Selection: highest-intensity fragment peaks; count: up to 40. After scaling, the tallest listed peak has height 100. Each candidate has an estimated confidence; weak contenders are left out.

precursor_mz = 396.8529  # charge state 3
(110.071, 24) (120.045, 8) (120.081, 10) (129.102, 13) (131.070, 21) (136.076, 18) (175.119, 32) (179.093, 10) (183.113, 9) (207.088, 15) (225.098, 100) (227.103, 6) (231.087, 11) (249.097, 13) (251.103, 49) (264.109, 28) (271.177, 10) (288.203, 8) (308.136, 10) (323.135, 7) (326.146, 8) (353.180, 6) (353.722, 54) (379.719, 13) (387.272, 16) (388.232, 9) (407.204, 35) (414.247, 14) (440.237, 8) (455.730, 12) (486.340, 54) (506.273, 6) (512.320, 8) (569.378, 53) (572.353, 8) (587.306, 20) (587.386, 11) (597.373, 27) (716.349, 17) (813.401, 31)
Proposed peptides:
- DYPPEFHQR [very high, 99%]
Chemical formula: C54H73N15O16; Theoretical neutral mass: 1187.5360 Da; Explained intensity: 32%; Cleavages seen: 6 of 8; Organism: Homo sapiens; Order not fixed by the main ion series: D1-Y2, H7-Q8
Assignments: 110.07 is immonium H; 120.08 is immonium F; 136.08 is immonium Y; 175.12 is y1; 251.10 is a2; 407.20 is y6++; 440.24 is y3; 455.73 is y7++; 587.31 is y4; 716.35 is y5; 813.40 is y6

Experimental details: The analysed material came from Homo sapiens. Sample preparation did not include digestion with a protease. Spectra were acquired by HCD fragmentation; the instrument was Orbitrap Fusion Lumos.